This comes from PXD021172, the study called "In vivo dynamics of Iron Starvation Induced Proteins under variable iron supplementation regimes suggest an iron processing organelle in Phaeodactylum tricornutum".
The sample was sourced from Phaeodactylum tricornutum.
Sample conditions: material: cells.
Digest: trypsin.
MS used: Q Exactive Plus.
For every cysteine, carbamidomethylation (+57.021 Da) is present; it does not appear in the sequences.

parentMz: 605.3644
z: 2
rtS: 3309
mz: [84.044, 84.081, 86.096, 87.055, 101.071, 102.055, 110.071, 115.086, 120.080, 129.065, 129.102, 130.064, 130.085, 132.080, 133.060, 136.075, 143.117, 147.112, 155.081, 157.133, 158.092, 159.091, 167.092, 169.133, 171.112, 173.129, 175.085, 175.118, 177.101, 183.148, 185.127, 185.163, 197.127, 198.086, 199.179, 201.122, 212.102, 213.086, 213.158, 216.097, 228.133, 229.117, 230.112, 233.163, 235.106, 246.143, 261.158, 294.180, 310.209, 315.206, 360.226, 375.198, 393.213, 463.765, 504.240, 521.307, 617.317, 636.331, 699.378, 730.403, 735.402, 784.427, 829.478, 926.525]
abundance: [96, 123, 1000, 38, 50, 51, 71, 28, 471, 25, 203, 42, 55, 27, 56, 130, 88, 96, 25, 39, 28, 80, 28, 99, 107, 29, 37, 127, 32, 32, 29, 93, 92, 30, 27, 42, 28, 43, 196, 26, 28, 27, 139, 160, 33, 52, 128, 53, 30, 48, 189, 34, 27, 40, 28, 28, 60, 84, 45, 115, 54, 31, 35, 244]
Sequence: VAIPVIIEAER, 99%
PTMs: none
Molecular formula: C55H96N14O16
Calculated monoisotopic mass: 1208.7129 Da
Precursor error: +1.1 ppm
Backbone bonds with an ion: 8 of 10
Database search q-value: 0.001
Protein match: Protein kinase domain-containing protein (PHATRDRAFT_50296, B7GDL8)
Species: Phaeodactylum tricornutum
Precursor neutral mass: 1208.714 Da
Residues whose order the peaks leave open: V1-A2, A9-E10
Annotated peaks: L/I immonium at 86.096; y8 at 926.525; y1 at 175.118; y6 at 730.403; b2 at 171.112; E-18 immonium at 84.044; a2 at 143.117; y5 at 617.317; E immonium at 102.055; y8^2 at 463.765; y7 at 829.478; y3 at 375.198; int(IPV) at 310.209; y4 at 504.240; y1-17 at 158.092